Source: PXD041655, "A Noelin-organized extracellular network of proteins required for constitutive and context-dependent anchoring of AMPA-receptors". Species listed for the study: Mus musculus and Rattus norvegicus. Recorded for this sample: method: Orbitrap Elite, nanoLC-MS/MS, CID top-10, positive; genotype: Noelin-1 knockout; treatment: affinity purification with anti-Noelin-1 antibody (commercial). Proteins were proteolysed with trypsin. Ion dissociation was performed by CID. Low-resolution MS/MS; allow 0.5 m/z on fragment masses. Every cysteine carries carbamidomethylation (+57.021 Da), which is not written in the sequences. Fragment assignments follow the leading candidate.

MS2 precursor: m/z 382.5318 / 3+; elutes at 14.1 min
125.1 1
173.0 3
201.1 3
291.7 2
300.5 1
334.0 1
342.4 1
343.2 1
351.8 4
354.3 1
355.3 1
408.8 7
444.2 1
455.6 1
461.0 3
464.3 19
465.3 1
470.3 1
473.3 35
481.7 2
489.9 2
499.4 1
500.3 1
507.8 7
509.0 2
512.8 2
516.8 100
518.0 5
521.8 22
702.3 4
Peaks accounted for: 173.0 -> a2, 201.1 -> b2, 351.8 -> y6++, 408.8 -> y7++, 464.3 -> y8-H2O++, 473.3 -> y8++, 507.8 -> y9-H2O++, 516.8 -> y9++, 702.3 -> y6
Sequence: LSENPSENKK
Estimated confidence: very strong
Close rivals: none close
Mods: none
Elemental formula: C47H80N14O19
Backbone bonds with an ion: 4 of 9
Protein's organism: Mus musculus
Precursor neutral mass: 1144.574 Da
Order not fixed by the main ion series: P5-K10